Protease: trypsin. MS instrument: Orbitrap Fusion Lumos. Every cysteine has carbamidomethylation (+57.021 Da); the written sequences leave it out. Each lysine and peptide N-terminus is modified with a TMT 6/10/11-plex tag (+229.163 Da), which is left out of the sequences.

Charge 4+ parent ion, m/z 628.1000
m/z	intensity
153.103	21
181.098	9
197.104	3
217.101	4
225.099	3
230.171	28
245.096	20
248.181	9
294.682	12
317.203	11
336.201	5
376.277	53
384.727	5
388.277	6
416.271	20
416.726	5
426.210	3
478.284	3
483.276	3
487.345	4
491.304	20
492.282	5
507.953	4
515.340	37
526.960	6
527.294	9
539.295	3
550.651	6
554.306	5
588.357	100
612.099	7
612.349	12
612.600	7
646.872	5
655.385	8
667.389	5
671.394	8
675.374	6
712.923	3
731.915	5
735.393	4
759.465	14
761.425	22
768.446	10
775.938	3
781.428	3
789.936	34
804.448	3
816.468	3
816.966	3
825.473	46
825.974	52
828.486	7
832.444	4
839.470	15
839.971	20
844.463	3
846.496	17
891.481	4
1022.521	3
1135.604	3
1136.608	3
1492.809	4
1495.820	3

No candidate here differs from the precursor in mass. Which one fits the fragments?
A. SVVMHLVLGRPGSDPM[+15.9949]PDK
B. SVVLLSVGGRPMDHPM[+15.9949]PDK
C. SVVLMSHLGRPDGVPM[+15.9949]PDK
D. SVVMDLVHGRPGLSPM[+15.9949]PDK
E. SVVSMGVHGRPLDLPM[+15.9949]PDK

C, SVVLMSHLGRPDGVPM[+15.9949]PDK.

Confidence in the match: 99%
Peak labels:
mz,ion
588.357,y_3
376.277,y_1
515.340,b_3
789.936,b_13 2+
230.171,whole tag
761.425,b_12 2+
491.304,y_2
839.971,b_14 2+ iso1
245.096,internal PM[+15.9949]
416.271,b_2
846.496,b_6
839.470,b_14 2+
759.465,b_5
612.349,precursor-CH4SO 4+ iso1
294.682,y_3 2+
317.203,b_1
768.446,y_5-CH4SO
527.294,b_13 3+ iso1
655.385,b_10 2+
671.394,y_4-CH4SO
612.600,precursor-CH4SO 4+ iso2
612.099,precursor-CH4SO 4+
828.486,b_6-H2O
388.277,a_2
526.960,b_13 3+
384.727,y_5-CH4SO 2+
492.282,b_7 2+
646.872,b_10-NH3 2+
416.726,y_5 2+
217.101,internal PM[+15.9949]-CO
832.444,y_5
735.393,y_4
487.345,a_3
507.953,b_12 3+
197.104,internal SH-CO
781.428,b_13-NH3 2+
483.276,b_7-H2O 2+
426.210,internal GRPD
225.099,internal SH